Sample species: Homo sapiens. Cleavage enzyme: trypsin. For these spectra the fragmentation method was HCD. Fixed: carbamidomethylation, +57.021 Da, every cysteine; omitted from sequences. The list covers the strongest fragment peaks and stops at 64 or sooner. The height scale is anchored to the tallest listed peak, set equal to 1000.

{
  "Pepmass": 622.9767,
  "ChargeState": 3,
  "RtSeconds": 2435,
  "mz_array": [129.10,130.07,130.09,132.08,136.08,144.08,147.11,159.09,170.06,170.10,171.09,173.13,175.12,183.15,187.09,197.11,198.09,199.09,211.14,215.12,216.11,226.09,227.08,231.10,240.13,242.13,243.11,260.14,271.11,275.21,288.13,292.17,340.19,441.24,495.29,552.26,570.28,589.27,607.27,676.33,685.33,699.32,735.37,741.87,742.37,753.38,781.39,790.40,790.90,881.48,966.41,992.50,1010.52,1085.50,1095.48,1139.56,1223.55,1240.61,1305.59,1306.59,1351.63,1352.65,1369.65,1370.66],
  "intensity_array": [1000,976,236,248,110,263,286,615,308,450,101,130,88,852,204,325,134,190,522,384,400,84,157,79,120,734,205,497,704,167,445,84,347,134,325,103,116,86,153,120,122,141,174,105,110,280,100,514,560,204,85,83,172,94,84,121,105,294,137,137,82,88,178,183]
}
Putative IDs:
1. WTPLETQ(+0.98)EKEEGYKK	99%
Cleavages seen: 11 of 14; Source protein: Polypeptide N-acetylgalactosaminyltransferase 6 (GALNT6, Q8NCL4); Protein positions: 125-139; Taxon: Homo sapiens; Observed mass: 1865.908 Da
Peak annotations: y(1)-18 129.10, y(1)-17 130.09, immonium Y 136.08, y(1) 147.11, immonium W 159.09, a(2) 260.14, y(2) 275.21, b(2) 288.13, internal PLE 340.19, y(7)^2 441.24, y(4) 495.29, y(9)^2 570.28, y(11)-18^2 676.33, y(11)^2 685.33, internal PLETQ(+0.98)E 699.32, y(6)-18 735.37, y(12)^2 741.87, y(12)^2 isotope 742.37, y(6) 753.38, y(13)-18^2 781.39, y(13)^2 790.40, y(13)^2 isotope 790.90, y(7) 881.48, y(8)-18 992.50, y(8) 1010.52, y(9) 1139.56, y(10) 1240.61, y(11)-18 1351.63, y(11)-18 isotope 1352.65, y(11) 1369.65, y(11) isotope 1370.66